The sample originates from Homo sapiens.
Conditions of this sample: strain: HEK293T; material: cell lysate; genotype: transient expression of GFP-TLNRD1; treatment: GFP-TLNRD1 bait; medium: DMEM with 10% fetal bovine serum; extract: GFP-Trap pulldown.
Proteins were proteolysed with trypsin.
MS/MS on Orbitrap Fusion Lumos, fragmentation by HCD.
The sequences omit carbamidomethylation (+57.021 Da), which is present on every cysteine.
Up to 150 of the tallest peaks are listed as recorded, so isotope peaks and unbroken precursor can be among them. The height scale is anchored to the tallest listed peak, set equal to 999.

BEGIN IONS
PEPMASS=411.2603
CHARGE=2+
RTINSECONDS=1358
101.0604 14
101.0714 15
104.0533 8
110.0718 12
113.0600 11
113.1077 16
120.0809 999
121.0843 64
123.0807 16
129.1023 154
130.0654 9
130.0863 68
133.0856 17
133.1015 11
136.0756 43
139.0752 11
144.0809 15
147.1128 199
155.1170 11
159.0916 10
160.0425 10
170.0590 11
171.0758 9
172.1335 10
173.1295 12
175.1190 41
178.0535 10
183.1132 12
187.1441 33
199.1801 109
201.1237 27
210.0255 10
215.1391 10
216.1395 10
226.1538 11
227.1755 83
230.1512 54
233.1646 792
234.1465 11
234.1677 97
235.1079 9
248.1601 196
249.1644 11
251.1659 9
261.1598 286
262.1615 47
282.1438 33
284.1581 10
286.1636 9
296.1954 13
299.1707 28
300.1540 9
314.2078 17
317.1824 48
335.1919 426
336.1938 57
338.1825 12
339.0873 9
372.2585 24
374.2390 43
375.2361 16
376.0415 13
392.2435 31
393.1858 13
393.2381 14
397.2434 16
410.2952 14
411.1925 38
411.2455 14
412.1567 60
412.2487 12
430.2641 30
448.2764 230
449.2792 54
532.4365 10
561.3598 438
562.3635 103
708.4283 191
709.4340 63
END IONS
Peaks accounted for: 147.11 -> y1 | 248.16 -> y2 | 335.19 -> y3 | 448.28 -> y4 | 561.36 -> y5 | 708.43 -> y6 | 261.16 -> b2 | 374.24 -> b3 | 129.10 -> y1-18 | 130.09 -> y1-17 | 230.15 -> y2-18 | 317.18 -> y3-18 | 430.26 -> y4-18 | 233.16 -> a2 | 173.13 -> int. IS-28 | 183.11 -> int. IS-18 | 199.18 -> int. II-28 | 201.12 -> int. IS | 227.18 -> int. II | 296.20 -> int. IIS-18 | 314.21 -> int. IIS | 120.08 -> Imm-F | 121.08 -> Imm-F M+1 | 234.17 -> a2 M+1 | 249.16 -> y2 M+1 | 262.16 -> b2 M+1 | 336.19 -> y3 M+1 | 449.28 -> y4 M+1 | 562.36 -> y5 M+1 | 709.43 -> y6 M+1
Proposed sequence: LFIISTK
Match probability: 99%
PTMs: none
Elemental formula: C40H68N8O10
Calculated mass: 820.5058 Da
Mass error: +0.3 ppm
Source protein: Transcriptional regulator ATRX (ATRX, P46100)
Species: Homo sapiens